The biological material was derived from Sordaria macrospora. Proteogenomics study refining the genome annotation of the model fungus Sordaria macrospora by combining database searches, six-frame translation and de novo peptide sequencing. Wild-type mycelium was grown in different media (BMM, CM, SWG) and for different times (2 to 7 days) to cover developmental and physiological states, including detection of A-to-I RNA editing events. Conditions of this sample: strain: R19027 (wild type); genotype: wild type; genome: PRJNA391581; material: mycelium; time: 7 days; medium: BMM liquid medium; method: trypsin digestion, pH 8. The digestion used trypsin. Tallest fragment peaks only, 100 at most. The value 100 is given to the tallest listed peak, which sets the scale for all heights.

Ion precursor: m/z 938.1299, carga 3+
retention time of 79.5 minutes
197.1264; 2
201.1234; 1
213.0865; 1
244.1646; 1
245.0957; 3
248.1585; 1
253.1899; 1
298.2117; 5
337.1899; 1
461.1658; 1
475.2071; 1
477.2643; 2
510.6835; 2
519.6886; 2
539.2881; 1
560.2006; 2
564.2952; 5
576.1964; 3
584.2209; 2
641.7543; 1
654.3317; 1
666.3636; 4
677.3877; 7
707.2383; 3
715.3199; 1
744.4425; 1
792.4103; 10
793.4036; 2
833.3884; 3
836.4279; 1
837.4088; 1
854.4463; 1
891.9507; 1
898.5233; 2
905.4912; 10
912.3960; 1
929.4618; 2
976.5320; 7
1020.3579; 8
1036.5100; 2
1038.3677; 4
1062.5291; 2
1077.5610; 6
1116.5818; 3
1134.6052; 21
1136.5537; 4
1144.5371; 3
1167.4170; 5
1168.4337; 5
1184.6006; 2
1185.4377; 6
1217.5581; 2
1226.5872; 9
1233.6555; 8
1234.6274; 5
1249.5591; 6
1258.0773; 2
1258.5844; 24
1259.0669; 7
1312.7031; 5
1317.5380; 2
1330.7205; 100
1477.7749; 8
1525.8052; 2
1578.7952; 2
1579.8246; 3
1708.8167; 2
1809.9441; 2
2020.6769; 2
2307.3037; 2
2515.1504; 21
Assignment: ALLPMSEDM[+15.9949]TETFPVGTALDLSSKDK (confidence 55%); else ALLPM[+15.9949]SEDMTETFPVGTALDLSSKDK (confidence 40%)
Localization is not certain.
Protein: Nucleoporin Nup159/Nup146 N-terminal domain-containing protein (SMACR_04904, A0A8S8ZPS7)
Position in protein: 370-395
Observed mass: 2811.368 Da
Matched peaks, taking the likeliest candidate: 1330.72 -> y13; 1134.61 -> y11; 2515.15 -> y23; 905.49 -> y8; 792.41 -> y7; 1477.77 -> y14; 1233.66 -> y12; 976.53 -> y9; 677.39 -> y6; 1077.56 -> y10; 1249.56 -> y23-NH3²⁺; 1312.70 -> y13-H2O; 298.21 -> b3; 564.30 -> y5; 1116.58 -> y11-H2O; 707.24 -> int. PMSEDM[+15.9949]; 1258.08 -> y23²⁺; 197.13 -> int. PV; 477.26 -> y4; 560.20 -> int. PMSED; 854.45 -> y16²⁺; 201.12 -> int. LS; 539.29 -> y10²⁺